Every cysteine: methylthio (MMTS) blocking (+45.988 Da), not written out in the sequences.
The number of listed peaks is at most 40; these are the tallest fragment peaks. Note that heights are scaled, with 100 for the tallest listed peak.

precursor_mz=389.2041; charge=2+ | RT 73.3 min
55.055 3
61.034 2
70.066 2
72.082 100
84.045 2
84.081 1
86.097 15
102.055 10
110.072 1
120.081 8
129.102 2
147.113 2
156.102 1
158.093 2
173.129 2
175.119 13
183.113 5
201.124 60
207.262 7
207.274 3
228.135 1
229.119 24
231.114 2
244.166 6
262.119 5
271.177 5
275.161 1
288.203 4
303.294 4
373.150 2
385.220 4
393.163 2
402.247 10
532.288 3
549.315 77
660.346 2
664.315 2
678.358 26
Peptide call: LSALCPK (0.98)
Modifications: only the fixed ones
Elemental formula: C33H60N8O9S2
Share of listed intensity explained: 23%
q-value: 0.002
From protein: MORC family CW-type zinc finger protein 3 (Morc3, F7BJB9)
Protein positions: 11-17
Neutral mass: 776.394 Da
Interpreted peaks:
ion	m/z
imm P	70.066
imm K-NH3	84.081
imm L/I	86.097
y1-H2O	129.102
y1	147.113
a2	173.129
b2-H2O	183.113
b2	201.124
y2	244.166
y3	393.163
y6	664.315

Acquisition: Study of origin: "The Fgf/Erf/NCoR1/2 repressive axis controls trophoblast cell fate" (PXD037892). The material is from Mus musculus. Recorded for this sample: strain: TSGFP trophoblast stem cell line; material: trophoblast stem cells; genotype: Tbl1x-3xFlag overexpression; treatment: PD0325901; dose: 3 µM; extract: anti-FLAG co-immunoprecipitation of nuclear extract, on-bead digest; method: Q Exactive HF. The enzyme used for digestion was trypsin. Fragmentation mode: HCD.